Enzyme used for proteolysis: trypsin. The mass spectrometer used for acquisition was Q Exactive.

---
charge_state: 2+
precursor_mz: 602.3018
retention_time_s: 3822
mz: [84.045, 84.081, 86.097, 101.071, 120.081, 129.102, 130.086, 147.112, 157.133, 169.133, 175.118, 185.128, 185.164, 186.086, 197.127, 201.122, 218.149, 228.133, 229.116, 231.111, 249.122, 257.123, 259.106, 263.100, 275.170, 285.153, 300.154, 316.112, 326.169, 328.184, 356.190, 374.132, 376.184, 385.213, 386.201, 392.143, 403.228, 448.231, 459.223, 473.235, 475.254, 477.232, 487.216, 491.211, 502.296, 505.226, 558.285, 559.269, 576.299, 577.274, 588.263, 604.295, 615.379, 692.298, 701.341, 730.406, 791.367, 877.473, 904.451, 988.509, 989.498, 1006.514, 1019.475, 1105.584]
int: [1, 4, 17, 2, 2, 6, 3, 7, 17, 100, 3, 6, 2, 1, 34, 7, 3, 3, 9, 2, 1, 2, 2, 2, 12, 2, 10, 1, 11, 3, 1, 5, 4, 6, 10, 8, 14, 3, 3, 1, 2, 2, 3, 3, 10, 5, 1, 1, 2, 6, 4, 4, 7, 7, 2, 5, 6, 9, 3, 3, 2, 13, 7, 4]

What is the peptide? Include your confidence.
AIDLVDEAMAR
Probability correct: 0.99

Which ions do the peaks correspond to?
175.118 y1, 448.231 y4, 577.274 y5, 692.298 y6, 791.367 y7, 904.451 y8, 1019.475 y9, 185.128 b2, 300.154 b3, 157.133 a2, 84.045 E-H2O immonium, 86.097 L/I immonium

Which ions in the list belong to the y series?
y1, y4, y5, y6, y7, y8 and y9.

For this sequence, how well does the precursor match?
-6.2 ppm, based on a calculated m/z of 602.3055.